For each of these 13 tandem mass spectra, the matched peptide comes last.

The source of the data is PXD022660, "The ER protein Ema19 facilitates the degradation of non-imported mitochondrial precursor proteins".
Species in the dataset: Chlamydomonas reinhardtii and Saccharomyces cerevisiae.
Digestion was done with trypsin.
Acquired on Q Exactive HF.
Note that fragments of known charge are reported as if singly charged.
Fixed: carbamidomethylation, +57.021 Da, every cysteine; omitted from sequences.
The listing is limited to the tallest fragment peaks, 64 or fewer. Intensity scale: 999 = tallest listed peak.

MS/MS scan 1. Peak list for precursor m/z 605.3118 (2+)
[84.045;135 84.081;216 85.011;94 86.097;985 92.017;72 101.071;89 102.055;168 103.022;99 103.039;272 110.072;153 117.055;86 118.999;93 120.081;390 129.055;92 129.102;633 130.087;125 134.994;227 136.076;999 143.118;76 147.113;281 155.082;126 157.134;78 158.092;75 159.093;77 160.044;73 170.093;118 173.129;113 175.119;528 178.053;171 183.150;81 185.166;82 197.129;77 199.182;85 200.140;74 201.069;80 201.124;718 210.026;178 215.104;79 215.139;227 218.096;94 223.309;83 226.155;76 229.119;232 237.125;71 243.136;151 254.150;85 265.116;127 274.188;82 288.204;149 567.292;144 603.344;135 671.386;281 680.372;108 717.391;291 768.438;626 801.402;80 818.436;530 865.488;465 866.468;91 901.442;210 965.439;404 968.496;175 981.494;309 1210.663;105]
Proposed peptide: DLYTNSVELR (0.99)
Bonds covered: 6 of 9
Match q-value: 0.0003
Protein match: Nucleoporin POM152 (POM152, P39685)
Observed mass: 1208.609 Da
Peak annotations: y1 at 175.119, y2 at 288.204, y5 at 603.344, y6 at 717.391, y7 at 818.436, y8 at 981.494, b2 at 229.119, y1-NH3 at 158.092, a2 at 201.124, imm E-H2O at 84.045, imm L/I at 86.097, imm E at 102.055, imm Y at 136.076

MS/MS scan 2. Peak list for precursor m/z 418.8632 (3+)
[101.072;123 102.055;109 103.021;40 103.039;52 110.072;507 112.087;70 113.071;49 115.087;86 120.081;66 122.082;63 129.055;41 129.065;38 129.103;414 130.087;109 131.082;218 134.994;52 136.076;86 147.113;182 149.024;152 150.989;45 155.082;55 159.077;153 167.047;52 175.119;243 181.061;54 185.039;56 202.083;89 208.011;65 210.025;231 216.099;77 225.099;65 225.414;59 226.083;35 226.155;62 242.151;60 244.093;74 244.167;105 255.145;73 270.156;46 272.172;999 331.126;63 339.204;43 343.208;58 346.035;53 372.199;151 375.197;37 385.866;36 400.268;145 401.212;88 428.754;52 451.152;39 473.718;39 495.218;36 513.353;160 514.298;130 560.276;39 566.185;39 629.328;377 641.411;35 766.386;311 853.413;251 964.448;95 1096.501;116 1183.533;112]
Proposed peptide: ASNESHDLEPR (0.99)
Bonds covered: 9 of 10
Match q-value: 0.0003
Protein match: RNA polymerase II transcriptional coactivator SUB1 (SUB1, P54000)
Observed mass: 1253.568 Da
Peak annotations: y1 at 175.119, y2 at 272.172, y3 at 401.212, y4 at 514.298, y5 at 629.328, y6 at 766.386, y7 at 853.413, y9 at 1096.501, y10 at 1183.533, b2 at 159.077, y2-NH3 at 255.145, y8-H2O at 964.448, a2 at 131.082, int. SN at 202.083, int. NE-CO at 216.099, int. SH at 225.099, int. NE-H2O at 226.083, int. NE at 244.093, int. SNE at 331.126, int. HDLE at 495.218, imm E at 102.055, imm H at 110.072, imm R-NH3 at 112.087

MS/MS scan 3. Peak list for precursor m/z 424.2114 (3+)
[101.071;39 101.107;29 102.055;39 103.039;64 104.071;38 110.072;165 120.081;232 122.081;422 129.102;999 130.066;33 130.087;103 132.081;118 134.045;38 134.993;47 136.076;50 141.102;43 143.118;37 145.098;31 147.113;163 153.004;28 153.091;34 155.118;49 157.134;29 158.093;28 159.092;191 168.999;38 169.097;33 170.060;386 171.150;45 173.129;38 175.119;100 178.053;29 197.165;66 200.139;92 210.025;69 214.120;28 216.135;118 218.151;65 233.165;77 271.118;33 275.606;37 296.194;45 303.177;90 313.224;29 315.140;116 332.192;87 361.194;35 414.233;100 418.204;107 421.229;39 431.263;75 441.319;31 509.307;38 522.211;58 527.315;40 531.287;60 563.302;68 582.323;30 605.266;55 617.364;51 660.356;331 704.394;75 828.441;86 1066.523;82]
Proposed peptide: WENHSSVVNAK (0.99)
Bonds covered: 7 of 10
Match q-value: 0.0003
Protein match: Increased sodium tolerance protein 2 (IST2, P38250)
Observed mass: 1269.612 Da
Peak annotations: y1 at 147.113, y2 at 218.151, y3 at 332.192, y4 at 431.263, y4^2 at 216.135, y6 at 617.364, y7 at 704.394, y8^2 at 421.229, y1-H2O at 129.102, y1-NH3 at 130.087, y2-H2O at 200.139, y4-NH3 at 414.233, y10-H2O at 1066.523, b4-NH3^2 at 275.606, prec-H2O^3 at 418.204, imm K at 101.107, imm E at 102.055, imm H at 110.072, imm W at 159.092

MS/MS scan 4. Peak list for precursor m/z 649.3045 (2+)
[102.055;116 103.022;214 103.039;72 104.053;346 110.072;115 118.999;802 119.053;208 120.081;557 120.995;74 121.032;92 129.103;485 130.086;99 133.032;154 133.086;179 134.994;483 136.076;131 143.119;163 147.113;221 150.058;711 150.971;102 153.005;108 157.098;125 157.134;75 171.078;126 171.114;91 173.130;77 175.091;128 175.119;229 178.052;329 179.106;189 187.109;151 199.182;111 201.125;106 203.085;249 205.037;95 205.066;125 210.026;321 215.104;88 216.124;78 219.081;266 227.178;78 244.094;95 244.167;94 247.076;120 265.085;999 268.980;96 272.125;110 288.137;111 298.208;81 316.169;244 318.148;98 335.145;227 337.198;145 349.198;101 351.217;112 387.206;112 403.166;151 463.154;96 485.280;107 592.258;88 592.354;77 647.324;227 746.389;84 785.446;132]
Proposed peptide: MALLAM[Oxidation]VMGVDM (0.98)
Bonds covered: 6 of 11
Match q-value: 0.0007
Protein match: Multifunctional protein URA2 (URA2, P07259)
Observed mass: 1296.594 Da
Peak annotations: y1 at 150.058, y2 at 265.085, b2 at 203.085, b3 at 316.169, b6 at 647.324, b7 at 746.389, y2-H2O at 247.076, y4-H2O at 403.166, a2 at 175.091, int. GVD at 272.125, int. VMG at 288.137, int. AM[Oxidation]V at 318.148, int. VMGV at 387.206, imm M at 104.053

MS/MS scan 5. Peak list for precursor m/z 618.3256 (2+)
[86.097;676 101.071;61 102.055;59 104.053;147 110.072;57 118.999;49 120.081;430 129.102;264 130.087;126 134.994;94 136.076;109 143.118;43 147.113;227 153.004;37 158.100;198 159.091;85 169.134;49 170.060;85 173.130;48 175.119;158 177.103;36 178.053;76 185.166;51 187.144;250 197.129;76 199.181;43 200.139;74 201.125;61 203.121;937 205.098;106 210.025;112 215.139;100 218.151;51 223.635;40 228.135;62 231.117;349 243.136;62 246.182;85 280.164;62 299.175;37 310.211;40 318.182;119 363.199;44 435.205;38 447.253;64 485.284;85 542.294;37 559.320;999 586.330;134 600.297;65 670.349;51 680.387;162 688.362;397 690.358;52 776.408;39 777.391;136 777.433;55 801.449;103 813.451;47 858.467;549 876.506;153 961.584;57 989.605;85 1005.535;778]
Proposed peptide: MVFGLEPVSTR (0.99)
Bonds covered: 7 of 10
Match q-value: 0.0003
Protein match: Carnitine O-acetyltransferase YAT2 (YAT2, P40017)
Observed mass: 1234.637 Da
Peak annotations: y1 at 175.119, y3 at 363.199, y5 at 559.320, y5^2 at 280.164, y6 at 688.362, y7 at 801.449, y8 at 858.467, y9 at 1005.535, b2 at 231.117, b4 at 435.205, y5-NH3 at 542.294, y6-H2O at 670.349, a2 at 203.121, int. PV-CO at 169.134, int. FG-CO at 177.103, int. PV at 197.129, int. FG at 205.098, int. LE-CO at 215.139, int. LE at 243.136, int. FGL at 318.182, imm L/I at 86.097, imm E at 102.055, imm M at 104.053, imm F at 120.081

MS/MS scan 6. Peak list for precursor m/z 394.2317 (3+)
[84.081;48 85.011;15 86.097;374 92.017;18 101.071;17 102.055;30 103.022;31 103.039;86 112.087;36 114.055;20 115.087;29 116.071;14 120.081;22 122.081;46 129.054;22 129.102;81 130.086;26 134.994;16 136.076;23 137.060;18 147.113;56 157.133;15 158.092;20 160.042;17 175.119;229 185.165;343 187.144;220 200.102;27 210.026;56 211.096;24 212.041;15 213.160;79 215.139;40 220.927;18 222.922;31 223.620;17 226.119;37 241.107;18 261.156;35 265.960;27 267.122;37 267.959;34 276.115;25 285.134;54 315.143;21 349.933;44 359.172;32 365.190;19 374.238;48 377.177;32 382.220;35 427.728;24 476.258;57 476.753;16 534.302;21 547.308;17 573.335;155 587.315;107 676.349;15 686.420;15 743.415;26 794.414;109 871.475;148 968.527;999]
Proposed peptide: IVPQRPISDR (0.99)
Bonds covered: 7 of 9
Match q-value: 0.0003
Protein match: Acetyl-coenzyme A synthetase 1 (ACS1, Q01574)
Observed mass: 1179.673 Da
Peak annotations: y1 at 175.119, y3 at 377.177, y5 at 587.315, y6 at 743.415, y7 at 871.475, y8 at 968.527, y9^2 at 534.302, b2 at 213.160, y1-NH3 at 158.092, y7-NH3^2 at 427.728, y8-NH3^2 at 476.258, a2 at 185.165, int. PQ at 226.119, int. PQR at 382.220, imm L/I at 86.097, imm Q at 101.071, imm R-NH3 at 112.087

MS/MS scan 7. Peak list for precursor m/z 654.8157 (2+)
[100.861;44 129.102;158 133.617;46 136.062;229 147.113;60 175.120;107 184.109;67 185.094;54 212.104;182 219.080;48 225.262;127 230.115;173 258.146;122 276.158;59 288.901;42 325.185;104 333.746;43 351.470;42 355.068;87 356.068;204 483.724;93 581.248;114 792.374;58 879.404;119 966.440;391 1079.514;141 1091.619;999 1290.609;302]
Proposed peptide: QTISSGDESKEK (0.99)
Bonds covered: 6 of 11
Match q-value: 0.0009
Protein match: Uncharacterized protein YCR016W (YCR016W, P25617)
Observed mass: 1307.617 Da
Peak annotations: y1 at 147.113, y2 at 276.158, y7 at 792.374, y8 at 879.404, y9 at 966.440, y9^2 at 483.724, y10 at 1079.514, b2 at 230.115, y1-H2O at 129.102, y2-H2O at 258.146, b2-H2O at 212.104, b3-H2O at 325.185

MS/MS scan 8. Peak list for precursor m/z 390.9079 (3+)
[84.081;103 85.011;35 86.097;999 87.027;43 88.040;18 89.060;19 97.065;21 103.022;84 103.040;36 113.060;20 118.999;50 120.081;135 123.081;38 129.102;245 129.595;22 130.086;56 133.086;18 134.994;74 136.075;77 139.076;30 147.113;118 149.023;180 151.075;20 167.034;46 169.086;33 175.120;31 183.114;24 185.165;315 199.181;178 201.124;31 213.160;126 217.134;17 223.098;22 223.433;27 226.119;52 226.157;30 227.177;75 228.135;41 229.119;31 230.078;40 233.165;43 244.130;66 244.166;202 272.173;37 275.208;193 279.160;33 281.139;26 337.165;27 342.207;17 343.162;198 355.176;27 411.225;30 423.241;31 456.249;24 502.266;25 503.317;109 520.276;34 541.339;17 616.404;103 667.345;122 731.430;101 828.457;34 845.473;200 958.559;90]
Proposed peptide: VLLNDLIDKK (0.99)
Bonds covered: 7 of 9
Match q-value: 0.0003
Protein match: Protein BFR2 (BFR2, Q06631)
Observed mass: 1169.702 Da
Peak annotations: y1 at 147.113, y2 at 275.208, y4 at 503.317, y5 at 616.404, y6 at 731.430, y7 at 845.473, y7^2 at 423.241, y8 at 958.559, b2 at 213.160, y1-H2O at 129.102, y1-NH3 at 130.086, y2-NH3^2 at 129.595, a2 at 185.165, int. LL-CO at 199.181, int. DL-CO at 201.124, int. LL at 227.177, int. LN at 228.135, int. DL at 229.119, int. ND at 230.078, int. DK at 244.130, int. LND at 343.162, int. LLND at 456.249, imm K-NH3 at 84.081, imm L/I at 86.097, imm D at 88.040

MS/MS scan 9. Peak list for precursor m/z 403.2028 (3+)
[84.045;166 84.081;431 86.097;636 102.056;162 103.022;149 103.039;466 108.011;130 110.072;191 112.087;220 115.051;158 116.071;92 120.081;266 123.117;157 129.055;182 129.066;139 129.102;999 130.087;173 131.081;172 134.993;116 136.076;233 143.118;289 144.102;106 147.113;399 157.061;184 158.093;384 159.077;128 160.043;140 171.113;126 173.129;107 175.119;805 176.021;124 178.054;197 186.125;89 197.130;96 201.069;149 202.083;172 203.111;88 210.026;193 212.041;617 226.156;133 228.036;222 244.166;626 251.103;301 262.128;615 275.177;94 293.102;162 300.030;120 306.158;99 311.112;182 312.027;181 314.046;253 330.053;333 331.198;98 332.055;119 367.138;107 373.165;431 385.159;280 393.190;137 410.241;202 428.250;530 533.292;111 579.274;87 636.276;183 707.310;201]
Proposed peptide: SNSTKFDPSPK (0.99)
Bonds covered: 5 of 10
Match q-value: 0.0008
Protein match: Clustered mitochondria protein 1 (CLU1, Q03690)
Observed mass: 1206.587 Da
Peak annotations: y1 at 147.113, y2 at 244.166, y3 at 331.198, y4 at 428.250, b2 at 202.083, y1-H2O at 129.102, y1-NH3 at 130.087, y2-H2O at 226.156, y4-H2O at 410.241, imm K-NH3 at 84.081, imm F at 120.081

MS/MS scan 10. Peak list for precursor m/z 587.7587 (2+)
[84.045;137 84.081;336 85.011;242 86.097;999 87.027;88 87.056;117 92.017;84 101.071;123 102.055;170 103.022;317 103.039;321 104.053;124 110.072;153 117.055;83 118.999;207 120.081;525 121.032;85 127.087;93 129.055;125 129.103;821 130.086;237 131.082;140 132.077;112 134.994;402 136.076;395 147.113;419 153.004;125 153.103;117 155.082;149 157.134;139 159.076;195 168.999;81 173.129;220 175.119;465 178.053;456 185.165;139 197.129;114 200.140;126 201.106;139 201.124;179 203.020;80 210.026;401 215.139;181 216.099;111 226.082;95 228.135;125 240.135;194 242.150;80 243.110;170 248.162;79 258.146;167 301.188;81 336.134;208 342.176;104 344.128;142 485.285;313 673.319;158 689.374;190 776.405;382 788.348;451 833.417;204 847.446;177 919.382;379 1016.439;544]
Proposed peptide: TGPMDFSYEK (0.99)
Bonds covered: 5 of 9
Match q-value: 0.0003
Protein match: Protein AST1 (AST1, P35183)
Observed mass: 1173.503 Da
Peak annotations: y1 at 147.113, y5 at 673.319, y6 at 788.348, y7 at 919.382, y8 at 1016.439, b2 at 159.076, y1-H2O at 129.103, y1-NH3 at 130.086, y2-H2O at 258.146, a2 at 131.082, a3 at 228.135, int. PMD at 344.128, imm E-H2O at 84.045, imm K-NH3 at 84.081, imm E at 102.055, imm M at 104.053, imm F at 120.081, imm Y at 136.076

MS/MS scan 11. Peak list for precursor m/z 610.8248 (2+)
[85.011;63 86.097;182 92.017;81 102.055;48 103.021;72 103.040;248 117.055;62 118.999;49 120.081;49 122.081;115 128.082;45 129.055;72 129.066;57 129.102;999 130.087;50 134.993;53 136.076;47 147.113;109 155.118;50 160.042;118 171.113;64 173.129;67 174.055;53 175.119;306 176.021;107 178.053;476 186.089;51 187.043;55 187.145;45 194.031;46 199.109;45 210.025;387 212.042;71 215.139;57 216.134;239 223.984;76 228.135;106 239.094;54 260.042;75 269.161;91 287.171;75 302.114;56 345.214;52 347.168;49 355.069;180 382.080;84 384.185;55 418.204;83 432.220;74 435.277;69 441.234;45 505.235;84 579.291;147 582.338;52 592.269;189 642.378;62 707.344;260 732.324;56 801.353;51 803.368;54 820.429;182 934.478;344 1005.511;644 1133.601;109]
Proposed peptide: SKANLQFQER (0.99)
Bonds covered: 8 of 9
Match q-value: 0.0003
Protein match: Outer spore wall assembly protein SHE10 (SHE10, P53075)
Observed mass: 1219.635 Da
Peak annotations: y1 at 175.119, y3 at 432.220, y4 at 579.291, y5 at 707.344, y6 at 820.429, y7 at 934.478, y8 at 1005.511, y9 at 1133.601, b2 at 216.134, b3 at 287.171, b2-NH3 at 199.109, b3-H2O at 269.161, b4-NH3 at 384.185, imm L/I at 86.097, imm E at 102.055, imm F at 120.081

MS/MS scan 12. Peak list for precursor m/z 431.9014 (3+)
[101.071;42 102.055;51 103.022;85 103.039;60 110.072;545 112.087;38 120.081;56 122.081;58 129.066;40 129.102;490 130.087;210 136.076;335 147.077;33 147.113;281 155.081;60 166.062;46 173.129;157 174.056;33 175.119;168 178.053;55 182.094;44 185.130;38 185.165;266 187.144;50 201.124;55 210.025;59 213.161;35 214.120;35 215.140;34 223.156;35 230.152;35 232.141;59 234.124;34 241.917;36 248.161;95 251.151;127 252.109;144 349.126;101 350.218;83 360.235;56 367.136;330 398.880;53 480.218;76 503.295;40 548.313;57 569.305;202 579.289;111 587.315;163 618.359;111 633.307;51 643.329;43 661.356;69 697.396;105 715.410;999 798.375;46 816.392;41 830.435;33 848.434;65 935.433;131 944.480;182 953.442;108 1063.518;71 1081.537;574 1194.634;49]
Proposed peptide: VLHNDPSRLDK (0.99)
Bonds covered: 7 of 10
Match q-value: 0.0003
Protein match: Actin-related protein 2 (ARP2, P32381)
Observed mass: 1292.682 Da
Peak annotations: y1 at 147.113, y5 at 618.359, y6 at 715.410, y7 at 830.435, y8 at 944.480, y9 at 1081.537, y10 at 1194.634, y10^3 at 398.880, b2 at 213.161, b3 at 350.218, b5 at 579.289, y1-H2O at 129.102, y1-NH3 at 130.087, y6-H2O at 697.396, y9-H2O at 1063.518, a2 at 185.165, int. LH-CO at 223.156, int. LH at 251.151, int. HN at 252.109, int. HND at 367.136, int. LHND at 480.218, int. PSRLD at 569.305, imm H at 110.072, imm R-NH3 at 112.087

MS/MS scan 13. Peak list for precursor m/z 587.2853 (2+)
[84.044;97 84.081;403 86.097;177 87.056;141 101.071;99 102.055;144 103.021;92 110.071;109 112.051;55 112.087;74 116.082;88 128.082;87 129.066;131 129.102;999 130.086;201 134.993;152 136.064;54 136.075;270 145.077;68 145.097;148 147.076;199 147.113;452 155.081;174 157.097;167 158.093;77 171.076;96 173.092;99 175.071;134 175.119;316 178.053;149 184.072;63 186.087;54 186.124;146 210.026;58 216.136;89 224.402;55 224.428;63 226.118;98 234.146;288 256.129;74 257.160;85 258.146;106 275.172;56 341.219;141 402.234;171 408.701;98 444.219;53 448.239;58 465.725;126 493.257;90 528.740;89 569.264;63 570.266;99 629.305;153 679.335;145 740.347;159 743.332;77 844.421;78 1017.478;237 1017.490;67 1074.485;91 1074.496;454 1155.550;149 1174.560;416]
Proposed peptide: VGSGGHWSATSK (0.99)
Bonds covered: 8 of 11
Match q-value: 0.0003
Protein match: Phosphatidylethanolamine N-methyltransferase (CHO2, P05374)
Observed mass: 1172.556 Da
Peak annotations: y1 at 147.113, y2 at 234.146, y5 at 493.257, y6 at 679.335, y7^2 at 408.701, y9^2 at 465.725, y10 at 1017.478, y11 at 1074.496, b2 at 157.097, y1-NH3 at 130.086, y11-H2O^2 at 528.740, b3-H2O at 226.118, a2 at 129.102, a3 at 216.136, imm K-NH3 at 84.081, imm H at 110.071